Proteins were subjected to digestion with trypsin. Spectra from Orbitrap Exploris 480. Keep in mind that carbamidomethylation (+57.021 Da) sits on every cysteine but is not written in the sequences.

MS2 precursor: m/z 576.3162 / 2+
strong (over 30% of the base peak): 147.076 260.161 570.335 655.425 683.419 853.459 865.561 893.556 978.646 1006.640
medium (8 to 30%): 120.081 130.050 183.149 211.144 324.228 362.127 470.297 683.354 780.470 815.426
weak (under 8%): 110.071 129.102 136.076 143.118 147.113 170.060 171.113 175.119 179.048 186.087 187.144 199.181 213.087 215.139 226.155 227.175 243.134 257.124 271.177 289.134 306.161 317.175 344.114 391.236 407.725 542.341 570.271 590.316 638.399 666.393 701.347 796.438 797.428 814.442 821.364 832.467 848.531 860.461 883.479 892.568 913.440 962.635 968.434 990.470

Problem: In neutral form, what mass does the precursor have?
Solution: 1150.618 Da, which is the difference m/z − 1.00728 multiplied by 2.

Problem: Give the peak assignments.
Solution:
136.08: immonium Y
175.12: y1
186.09: b3
289.13: y2-NH3
306.16: y2
570.27: y4
683.35: y5
796.44: y6
853.46: y7

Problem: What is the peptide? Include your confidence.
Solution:
  AGGIGLITYMR	confident, 99%

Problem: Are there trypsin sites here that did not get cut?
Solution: It has none.